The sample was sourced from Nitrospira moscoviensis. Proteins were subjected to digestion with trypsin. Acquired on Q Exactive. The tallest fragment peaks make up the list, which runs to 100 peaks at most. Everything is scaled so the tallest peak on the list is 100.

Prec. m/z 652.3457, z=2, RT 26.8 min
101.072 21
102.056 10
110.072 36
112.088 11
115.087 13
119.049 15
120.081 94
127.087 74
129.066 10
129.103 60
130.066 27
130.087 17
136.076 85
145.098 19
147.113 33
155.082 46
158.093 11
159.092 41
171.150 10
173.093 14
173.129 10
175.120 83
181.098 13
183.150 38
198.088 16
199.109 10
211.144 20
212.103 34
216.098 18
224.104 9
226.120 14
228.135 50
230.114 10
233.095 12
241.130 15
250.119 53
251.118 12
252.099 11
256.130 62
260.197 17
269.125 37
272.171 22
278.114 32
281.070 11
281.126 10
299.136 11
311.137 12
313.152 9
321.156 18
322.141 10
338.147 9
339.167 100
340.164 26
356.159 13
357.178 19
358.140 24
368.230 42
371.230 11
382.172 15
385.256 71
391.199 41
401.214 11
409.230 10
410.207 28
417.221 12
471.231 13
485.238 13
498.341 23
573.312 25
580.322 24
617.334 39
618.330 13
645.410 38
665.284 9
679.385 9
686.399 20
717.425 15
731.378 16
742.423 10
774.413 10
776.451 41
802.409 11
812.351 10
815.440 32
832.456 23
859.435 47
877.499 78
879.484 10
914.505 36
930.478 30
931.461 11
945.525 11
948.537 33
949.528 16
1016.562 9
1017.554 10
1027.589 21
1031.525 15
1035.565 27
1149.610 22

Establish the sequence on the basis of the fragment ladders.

Precursor m/z 652.3457, charge 2+, neutral mass 1302.677 Da.

The y ions, taken from the C-terminus, build up from water plus a proton (19.018):
y1 175.120: +156.102 = R
y3 385.256: +210.136 = a mass that would fit L/I + P
y4 498.341: +113.085 = L/I
y5 645.410: +147.069 = F
y6 776.451: +131.041 = M
y7 877.499: +101.048 = T
y8 948.537: +71.038 = A
y9 1035.565: +87.028 = S
y10 1149.610: +114.045 = N
The last y ion falls 154.07 short of MH+, which corresponds to a mass that would fit G + P

With a proton (1.007) as the starting point, the b ladder from the N-terminus reads:
b2 155.082: +154.075 = a mass that would fit G + P
b3 269.125: +114.043 = N
b4 356.159: +87.034 = S

The steps fix [154.075]NSATMFL[210.136]R, where a mass stands for residues that they leave open. Mass does not tell L from I, so L stands for either.

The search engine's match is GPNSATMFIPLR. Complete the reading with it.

GP accounts for the 154.075 gap (calc. 154.074).
PL accounts for the 210.136 gap (calc. 210.137).
Peptide mass: 1302.675 Da (calculated).

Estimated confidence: firm, 99%
What each peak is: 175.120 -> y1 | 385.256 -> y3 | 498.341 -> y4 | 645.410 -> y5 | 776.451 -> y6 | 877.499 -> y7 | 948.537 -> y8 | 1035.565 -> y9 | 1149.610 -> y10 | 155.082 -> b2 | 269.125 -> b3 | 356.159 -> b4 | 158.093 -> y1-NH3 | 368.230 -> y3-NH3 | 1017.554 -> y9-H2O | 251.118 -> b3-H2O | 252.099 -> b3-NH3 | 338.147 -> b4-H2O | 127.087 -> a2 | 241.130 -> a3 | 281.126 -> int PNS-H2O | 299.136 -> int PNS | 112.088 -> immonium R-NH3 | 120.081 -> immonium F
Likely interfering peptide: NYLVELGVGANR, charge 2, m/z 652.85; its peaks: 278.114 -> b2 | 391.199 -> b3 | 417.221 -> y4 | 573.312 -> y6 | 686.399 -> y7 | 815.440 -> y8 | 914.505 -> y9 | 1027.589 -> y10